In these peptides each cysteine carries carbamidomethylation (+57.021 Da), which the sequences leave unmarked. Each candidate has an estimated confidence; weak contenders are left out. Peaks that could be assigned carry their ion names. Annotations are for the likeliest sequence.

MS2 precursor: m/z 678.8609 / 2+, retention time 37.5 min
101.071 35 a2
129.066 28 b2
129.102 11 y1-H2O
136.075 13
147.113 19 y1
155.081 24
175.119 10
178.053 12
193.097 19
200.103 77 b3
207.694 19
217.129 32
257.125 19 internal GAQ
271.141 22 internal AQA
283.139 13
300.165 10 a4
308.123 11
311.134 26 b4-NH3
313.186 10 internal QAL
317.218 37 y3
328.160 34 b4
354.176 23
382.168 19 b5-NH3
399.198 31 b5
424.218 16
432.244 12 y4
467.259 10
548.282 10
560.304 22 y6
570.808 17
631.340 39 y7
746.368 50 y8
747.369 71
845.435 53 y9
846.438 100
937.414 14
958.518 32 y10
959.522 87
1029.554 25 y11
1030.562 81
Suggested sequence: AGAQALVDAGADGIK
Confidence: firm
Mods: none; Calculated mass: 1355.7045 Da; Error: +2.0 ppm; Intensity explained: 51%; Backbone bonds with an ion: 11 of 14; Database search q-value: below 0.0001; Observed mass: 1355.707 Da; Order not shown by the fragments: A1-G2, G10-A11, G13-I14

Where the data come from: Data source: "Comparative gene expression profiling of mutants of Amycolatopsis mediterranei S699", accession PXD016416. Taxonomy: Amycolatopsis mediterranei S699. Conditions of this sample: material: cells. The proteins underwent trypsin digestion. Data acquired on Q Exactive.